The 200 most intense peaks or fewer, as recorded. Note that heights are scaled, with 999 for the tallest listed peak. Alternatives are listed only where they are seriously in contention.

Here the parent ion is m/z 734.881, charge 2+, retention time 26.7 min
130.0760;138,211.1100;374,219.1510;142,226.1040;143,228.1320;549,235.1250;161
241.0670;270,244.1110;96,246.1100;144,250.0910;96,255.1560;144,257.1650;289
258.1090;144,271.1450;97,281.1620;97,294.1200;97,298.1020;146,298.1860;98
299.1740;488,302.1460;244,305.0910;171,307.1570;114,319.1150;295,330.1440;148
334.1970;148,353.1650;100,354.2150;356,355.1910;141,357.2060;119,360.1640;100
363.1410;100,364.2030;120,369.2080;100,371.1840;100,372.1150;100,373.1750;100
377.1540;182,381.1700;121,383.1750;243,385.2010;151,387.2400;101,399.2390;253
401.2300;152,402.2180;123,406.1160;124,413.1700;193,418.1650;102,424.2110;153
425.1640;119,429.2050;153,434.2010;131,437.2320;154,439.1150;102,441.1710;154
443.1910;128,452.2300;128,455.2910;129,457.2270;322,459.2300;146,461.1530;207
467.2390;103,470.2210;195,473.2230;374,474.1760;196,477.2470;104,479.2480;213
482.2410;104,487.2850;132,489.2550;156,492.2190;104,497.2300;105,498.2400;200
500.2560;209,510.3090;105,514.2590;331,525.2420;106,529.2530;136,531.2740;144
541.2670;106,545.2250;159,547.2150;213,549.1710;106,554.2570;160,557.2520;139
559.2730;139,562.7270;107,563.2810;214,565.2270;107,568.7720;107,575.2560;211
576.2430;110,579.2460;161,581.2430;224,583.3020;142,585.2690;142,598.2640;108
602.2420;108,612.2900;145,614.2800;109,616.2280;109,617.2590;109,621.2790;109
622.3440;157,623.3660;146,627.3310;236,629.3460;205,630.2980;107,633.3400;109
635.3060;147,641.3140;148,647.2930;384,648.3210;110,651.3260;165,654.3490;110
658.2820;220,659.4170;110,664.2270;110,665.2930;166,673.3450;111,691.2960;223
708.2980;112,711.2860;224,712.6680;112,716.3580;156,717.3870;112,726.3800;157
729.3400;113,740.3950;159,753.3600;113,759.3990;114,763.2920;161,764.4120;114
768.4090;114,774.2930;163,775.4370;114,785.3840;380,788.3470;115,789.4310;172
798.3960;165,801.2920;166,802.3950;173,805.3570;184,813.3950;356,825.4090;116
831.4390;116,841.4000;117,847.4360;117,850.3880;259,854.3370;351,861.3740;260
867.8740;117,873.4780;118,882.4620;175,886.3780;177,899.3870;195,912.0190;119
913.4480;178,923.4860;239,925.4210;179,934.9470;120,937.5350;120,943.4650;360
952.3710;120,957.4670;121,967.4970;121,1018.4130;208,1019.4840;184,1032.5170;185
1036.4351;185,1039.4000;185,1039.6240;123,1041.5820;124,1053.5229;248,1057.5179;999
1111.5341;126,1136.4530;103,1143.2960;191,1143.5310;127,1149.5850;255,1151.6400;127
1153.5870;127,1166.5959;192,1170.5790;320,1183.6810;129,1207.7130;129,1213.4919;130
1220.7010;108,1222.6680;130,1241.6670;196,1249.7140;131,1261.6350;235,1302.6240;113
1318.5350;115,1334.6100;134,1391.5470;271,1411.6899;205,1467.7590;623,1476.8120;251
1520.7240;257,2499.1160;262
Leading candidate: NLALNSASAIGCHVV [99%]
Explained intensity: 15%
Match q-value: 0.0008
Ion assignments: 211.1100 b2-NH3, 228.1320 b2, 281.1620 b3-H2O, 299.1740 b3, 354.2150 y3, 457.2270 y4, 529.2530 y11^2+, 627.3310 y6, 726.3800 precursor-NH3^2+, 785.3840 y8, 825.4090 b9-NH3, 943.4650 y10, 1057.5179 y11, 1153.5870 y12-NH3, 1170.5790 y12

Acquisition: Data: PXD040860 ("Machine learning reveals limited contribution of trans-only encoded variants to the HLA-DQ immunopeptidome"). The sample analysed here came from Homo sapiens. Sample conditions: run type: fraction series; strain: IHW09052; material: HLA-homozygous B lymphoblastoid cells; medium: RPMI with 15% fetal bovine serum and sodium pyruvate; extract: HLA-DQ-bound peptides (SPVL3 antibody affinity eluate); fraction: RP-HPLC fraction 22. Proteolytic digestion was not part of the sample preparation. Spectrometer: TripleTOF 5600.